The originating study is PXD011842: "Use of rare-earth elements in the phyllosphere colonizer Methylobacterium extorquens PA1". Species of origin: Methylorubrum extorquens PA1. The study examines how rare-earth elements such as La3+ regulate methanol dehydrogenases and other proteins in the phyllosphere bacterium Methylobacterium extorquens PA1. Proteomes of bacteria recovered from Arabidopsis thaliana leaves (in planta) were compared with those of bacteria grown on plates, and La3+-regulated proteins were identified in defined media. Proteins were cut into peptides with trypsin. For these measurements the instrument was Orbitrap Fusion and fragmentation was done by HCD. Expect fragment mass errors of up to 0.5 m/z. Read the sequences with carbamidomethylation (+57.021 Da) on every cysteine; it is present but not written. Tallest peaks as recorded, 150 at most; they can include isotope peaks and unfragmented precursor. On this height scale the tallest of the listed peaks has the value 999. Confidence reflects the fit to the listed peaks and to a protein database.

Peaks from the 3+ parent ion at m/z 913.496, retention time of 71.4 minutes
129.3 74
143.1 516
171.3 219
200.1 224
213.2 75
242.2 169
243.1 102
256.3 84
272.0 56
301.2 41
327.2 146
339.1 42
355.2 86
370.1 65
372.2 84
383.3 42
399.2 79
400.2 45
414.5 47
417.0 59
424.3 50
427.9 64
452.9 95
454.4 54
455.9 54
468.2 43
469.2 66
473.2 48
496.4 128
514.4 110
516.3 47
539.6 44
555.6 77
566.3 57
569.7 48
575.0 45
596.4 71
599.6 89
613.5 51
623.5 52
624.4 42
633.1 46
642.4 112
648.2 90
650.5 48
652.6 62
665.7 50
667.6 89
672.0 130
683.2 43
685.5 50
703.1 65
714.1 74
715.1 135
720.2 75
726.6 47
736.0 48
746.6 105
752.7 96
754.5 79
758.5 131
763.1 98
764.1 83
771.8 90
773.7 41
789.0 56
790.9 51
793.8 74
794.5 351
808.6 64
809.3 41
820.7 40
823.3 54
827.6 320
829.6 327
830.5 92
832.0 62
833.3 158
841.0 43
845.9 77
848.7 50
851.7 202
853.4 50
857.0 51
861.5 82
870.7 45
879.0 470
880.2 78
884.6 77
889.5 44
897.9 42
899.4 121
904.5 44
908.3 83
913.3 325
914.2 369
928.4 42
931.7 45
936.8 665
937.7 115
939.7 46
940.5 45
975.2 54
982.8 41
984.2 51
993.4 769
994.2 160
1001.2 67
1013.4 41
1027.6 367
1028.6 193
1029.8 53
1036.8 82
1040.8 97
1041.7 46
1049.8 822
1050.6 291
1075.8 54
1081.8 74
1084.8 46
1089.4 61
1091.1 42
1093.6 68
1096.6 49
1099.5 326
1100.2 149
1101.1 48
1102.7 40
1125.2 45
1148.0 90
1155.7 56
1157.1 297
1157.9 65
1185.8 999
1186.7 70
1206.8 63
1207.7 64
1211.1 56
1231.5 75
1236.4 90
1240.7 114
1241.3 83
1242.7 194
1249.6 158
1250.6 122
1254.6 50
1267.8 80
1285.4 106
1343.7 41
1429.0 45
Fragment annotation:
1027.6 y9
1155.7 y10 +K
1242.7 y11 +S
1429.0 y13 +SV
715.1 y13^2+
829.6 y16^2+ +AGT
879.0 y17^2+ +V
936.8 y18^2+ +D
993.4 y19^2+ +L
1049.8 y20^2+ +I
1099.5 y21^2+ +V
1157.1 y22^2+ +D
771.8 y22^3+
1249.6 y24^2+ +QG
833.3 y24^3+
171.3 b2 +GI
242.2 b3 +A
370.1 b4 +Q
754.5 b8
1081.8 b11 +LDV
1040.8 y20-18^2+
143.1 a2
514.4 y9^2+ or a6
1028.6 y9 iso1
Proposed peptide: GIAQGDVILDVAGTSVSKPSEVQAQIR (0.99)
PTMs: none | Molecular formula: C117H200N34O41 | Share of listed intensity explained: 37% | Bonds covered: 14 of 26 | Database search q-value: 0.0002 | Order not shown by the fragments: G1-I2, A12-T14, S15-V16, P19-R27